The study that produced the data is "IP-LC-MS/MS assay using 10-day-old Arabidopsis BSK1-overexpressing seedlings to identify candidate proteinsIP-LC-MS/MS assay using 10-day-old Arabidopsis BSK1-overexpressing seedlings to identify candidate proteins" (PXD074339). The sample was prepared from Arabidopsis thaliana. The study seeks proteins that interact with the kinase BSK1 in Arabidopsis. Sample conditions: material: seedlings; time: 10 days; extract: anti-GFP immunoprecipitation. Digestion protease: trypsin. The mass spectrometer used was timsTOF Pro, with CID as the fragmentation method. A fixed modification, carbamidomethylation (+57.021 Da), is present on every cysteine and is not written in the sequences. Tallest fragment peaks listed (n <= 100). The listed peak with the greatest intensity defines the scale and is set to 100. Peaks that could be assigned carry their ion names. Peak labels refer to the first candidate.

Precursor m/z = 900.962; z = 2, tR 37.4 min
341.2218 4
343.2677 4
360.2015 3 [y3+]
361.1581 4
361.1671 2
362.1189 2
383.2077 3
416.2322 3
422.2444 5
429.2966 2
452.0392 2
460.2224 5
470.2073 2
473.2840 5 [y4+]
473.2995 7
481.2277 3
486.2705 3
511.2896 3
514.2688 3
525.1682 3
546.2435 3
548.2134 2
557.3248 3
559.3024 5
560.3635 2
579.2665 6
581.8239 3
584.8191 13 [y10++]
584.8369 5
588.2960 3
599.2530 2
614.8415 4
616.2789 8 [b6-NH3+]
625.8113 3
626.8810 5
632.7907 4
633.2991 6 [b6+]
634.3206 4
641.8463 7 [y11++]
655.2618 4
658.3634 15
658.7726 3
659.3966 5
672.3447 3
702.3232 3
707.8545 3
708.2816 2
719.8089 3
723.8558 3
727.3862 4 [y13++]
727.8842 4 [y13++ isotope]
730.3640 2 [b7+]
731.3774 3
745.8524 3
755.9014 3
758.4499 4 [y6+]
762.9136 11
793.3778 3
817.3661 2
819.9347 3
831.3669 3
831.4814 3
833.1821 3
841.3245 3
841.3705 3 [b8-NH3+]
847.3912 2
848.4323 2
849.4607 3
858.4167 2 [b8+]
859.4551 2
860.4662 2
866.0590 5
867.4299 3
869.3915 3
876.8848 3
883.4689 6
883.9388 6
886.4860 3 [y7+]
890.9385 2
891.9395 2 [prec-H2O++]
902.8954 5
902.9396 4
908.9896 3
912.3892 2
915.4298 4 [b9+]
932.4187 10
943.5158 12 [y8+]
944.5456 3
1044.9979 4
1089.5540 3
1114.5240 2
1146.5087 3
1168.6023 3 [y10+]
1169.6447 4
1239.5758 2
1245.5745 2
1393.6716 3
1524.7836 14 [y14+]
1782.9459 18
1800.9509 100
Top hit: YLAGNNPQGQVWLQGR [99%]
Matched intensity: 19% | Bonds covered: 10 of 15